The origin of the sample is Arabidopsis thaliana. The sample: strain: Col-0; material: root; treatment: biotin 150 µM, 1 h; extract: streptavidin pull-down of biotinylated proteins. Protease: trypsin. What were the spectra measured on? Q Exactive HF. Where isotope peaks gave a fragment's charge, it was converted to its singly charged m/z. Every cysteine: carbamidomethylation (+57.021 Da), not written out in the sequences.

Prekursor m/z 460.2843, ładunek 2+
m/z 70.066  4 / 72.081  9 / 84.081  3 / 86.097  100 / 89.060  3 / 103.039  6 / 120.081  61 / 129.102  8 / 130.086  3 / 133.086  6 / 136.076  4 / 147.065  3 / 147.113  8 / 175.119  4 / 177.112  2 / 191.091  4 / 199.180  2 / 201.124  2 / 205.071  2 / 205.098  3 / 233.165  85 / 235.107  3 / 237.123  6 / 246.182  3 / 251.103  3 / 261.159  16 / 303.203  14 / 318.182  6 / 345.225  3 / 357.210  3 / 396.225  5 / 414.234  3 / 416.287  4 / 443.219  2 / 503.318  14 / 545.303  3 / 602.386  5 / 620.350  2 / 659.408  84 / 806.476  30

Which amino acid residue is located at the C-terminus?
K, lysine.

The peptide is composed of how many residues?
Residue count: 9.

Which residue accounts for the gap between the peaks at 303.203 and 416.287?
Observed difference: 113.084. Matching residue: leucine or isoleucine (L/I). Residue mass: 113.084.

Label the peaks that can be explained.
72.081,V immonium
84.081,K-NH3 immonium
86.097,L/I immonium
120.081,F immonium
129.102,y1-H2O
130.086,y1-NH3
147.113,y1
201.124,int. SI
205.098,int. FG
233.165,a2
246.182,y2
261.159,b2
303.203,y3
318.182,b3
357.210,int. GVSI
416.287,y4
503.318,y5
602.386,y6
659.408,y7
806.476,y8

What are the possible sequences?
- LFGVSIGVK (confidence 99%)

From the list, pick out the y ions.
y1, y2, y3, y4, y5, y6, y7 and y8.

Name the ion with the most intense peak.
m/z 86.097 represents L/I immonium, namely the immonium ion of leucine or isoleucine.

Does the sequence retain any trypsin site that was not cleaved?
None present.

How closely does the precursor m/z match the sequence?
That is an error of +0.2 ppm, since the calculated m/z is 460.2842.